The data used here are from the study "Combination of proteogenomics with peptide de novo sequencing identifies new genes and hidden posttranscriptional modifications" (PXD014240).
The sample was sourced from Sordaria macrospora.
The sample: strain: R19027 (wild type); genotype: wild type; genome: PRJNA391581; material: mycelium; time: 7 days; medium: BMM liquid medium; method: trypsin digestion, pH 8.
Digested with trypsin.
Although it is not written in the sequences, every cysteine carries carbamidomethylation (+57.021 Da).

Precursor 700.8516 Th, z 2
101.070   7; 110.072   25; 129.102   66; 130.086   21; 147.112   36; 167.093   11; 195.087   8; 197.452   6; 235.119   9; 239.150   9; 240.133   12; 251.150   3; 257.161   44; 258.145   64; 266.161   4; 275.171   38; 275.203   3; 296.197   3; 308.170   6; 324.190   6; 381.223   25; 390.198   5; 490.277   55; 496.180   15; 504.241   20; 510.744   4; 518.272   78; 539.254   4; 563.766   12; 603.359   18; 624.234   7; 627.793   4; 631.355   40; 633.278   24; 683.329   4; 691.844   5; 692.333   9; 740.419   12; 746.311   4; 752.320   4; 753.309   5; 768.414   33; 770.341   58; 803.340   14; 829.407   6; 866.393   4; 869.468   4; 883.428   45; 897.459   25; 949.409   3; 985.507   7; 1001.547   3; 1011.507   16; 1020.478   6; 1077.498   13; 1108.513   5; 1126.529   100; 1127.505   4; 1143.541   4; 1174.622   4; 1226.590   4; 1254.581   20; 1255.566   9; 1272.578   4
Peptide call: (-17.03)-QLVGHLHENDQK
Confidence: 99%
Chemical formula: C60H93N19O20
Calculated monoisotopic mass: 1399.6844 Da
Precursor error: +3.0 ppm
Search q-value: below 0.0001
Source protein: Probable alpha/beta-glucosidase agdC (SMACR_08332, A0A8S8ZNX0)
Ion assignments:
* 1126.529 = b10
* 518.272 = b5
* 129.102 = y1-H2O
* 258.145 = y2-NH3
* 770.341 = y6
* 490.277 = a5
* 883.428 = y7
* 257.161 = y2-H2O
* 631.355 = b6
* 275.171 = y2
* 147.112 = y1
* 768.414 = b7
* 897.459 = b8
* 110.072 = imm H
* 633.278 = y5
* 130.086 = y1-NH3
* 1254.581 = b11
* 504.241 = y4
* 603.359 = a6
* 1011.507 = b9
* 496.180 = HEND internal
* 1077.498 = y9
* 740.419 = a7
* 563.766 = b10++
* 167.093 = GH-CO internal
* 692.333 = precursor-NH3++
* 195.087 = GH internal
* 101.070 = imm Q
* 324.190 = b3
* 308.170 = GHL internal
* 1020.478 = y8
* 390.198 = y3
* 691.844 = precursor-H2O++
* 753.309 = y6-NH3
* 1108.513 = b10-H2O
* 866.393 = y7-NH3
* 627.793 = b11++
* 1226.590 = a11
* 539.254 = y9++
* 752.320 = y6-H2O
* 510.744 = y8++
* 251.150 = HL internal
* 296.197 = a3